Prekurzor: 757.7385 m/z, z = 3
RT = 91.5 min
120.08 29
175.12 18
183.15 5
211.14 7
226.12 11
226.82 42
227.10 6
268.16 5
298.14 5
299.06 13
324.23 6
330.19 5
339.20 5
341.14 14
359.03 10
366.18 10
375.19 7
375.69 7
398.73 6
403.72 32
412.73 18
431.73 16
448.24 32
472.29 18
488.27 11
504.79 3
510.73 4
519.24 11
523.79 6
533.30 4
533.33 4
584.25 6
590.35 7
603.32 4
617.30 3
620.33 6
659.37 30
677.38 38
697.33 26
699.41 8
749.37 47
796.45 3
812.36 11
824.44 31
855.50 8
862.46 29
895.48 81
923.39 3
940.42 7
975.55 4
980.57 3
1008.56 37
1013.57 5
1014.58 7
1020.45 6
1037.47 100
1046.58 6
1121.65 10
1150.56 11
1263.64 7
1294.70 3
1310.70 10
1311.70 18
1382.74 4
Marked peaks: 175.12 = y1 | 584.25 = y4 | 697.33 = y5 | 812.36 = y6 | 940.42 = y7 | 1037.47 = y8 | 519.24 = y8++ | 1150.56 = y9 | 1263.64 = y10 | 533.33 = b2 | 590.35 = b3 | 677.38 = b4 | 824.44 = b5 | 895.48 = b6 | 1008.56 = b7 | 1121.65 = b8 | 923.39 = y7-NH3 | 1020.45 = y8-NH3 | 510.73 = y8-NH3++ | 659.37 = b4-H2O | 796.45 = a5 | 980.57 = a7 | 183.15 = int IP-CO | 211.14 = int IP | 226.12 = int PQ | 324.23 = int LIP | 341.14 = int PQD | 120.08 = imm. F
Call: (tmtpro)-EVGSFALLIPQDLYMDR 0.99
Chemical formula: C97[13C]7H164N22[15N]2O30S
Monoisotopic mass: 2270.1941 Da
Mass error: -0.2 ppm
Bonds covered: 13 of 16
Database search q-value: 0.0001
Source protein: Uncharacterized protein (Bd2212, Q6ML11)
Position in protein: 228-244
Protein's organism: Bdellovibrio bacteriovorus
Further peaks fit a co-eluting peptide: (tmtpro)-GGNSELLAFAGPLLAPEAGTGVNIPLSR, charge 4, m/z 757.17; its peaks: 472.29 = y4 | 533.30 = b3 | 620.33 = b4 | 699.41 = y6 | 749.37 = b5 | 855.50 = y8 | 862.46 = b6 | 975.55 = b7 | 1013.57 = y10 | 1046.58 = b8 | 1310.70 = y13

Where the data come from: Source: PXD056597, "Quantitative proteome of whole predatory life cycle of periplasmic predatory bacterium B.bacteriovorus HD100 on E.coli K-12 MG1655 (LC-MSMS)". The origin of the sample is Bdellovibrio bacteriovorus HD100. Peptides were produced with trypsin as the protease. Acquisition instrument: Orbitrap Fusion Lumos.